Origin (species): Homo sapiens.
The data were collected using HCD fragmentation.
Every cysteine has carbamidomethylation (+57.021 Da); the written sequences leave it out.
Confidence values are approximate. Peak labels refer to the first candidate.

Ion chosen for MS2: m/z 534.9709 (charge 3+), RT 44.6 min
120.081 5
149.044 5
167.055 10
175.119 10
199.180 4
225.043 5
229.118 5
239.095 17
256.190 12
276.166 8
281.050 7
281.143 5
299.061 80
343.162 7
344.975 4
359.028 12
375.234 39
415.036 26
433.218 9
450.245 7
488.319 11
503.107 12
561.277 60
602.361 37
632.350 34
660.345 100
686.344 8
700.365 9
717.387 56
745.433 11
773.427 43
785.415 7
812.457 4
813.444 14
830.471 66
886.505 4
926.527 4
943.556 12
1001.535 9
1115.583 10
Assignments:
660.345  b5+
830.471  y7+
561.277  b4+
717.387  y6+
773.427  b6+
375.234  y3+
602.361  y5+
632.350  a5+
813.444  y7-NH3+
943.556  y8+
745.433  a6+
488.319  y4+
1115.583  b9+
175.119  y1+
433.218  b3+
700.365  y6-NH3+
1001.535  b8+
276.166  y2+
343.162  int. LDN
229.118  int. LD
120.081  F immonium
281.143  b4++
886.505  b7+
812.457  y7-H2O+
926.527  y8-NH3+
Leading candidate: RFEQVILDNIVTR
Confidence: 99%
Mods: none | Calculated monoisotopic mass: 1601.8889 Da | Error: +1.2 ppm | Backbone bonds with an ion: 10 of 12 | From protein: Uridine phosphorylase 2 (UPP2, O95045) | Location: 172-184 | Observed mass: 1601.891 Da | Residues the ladder does not order: R1-E3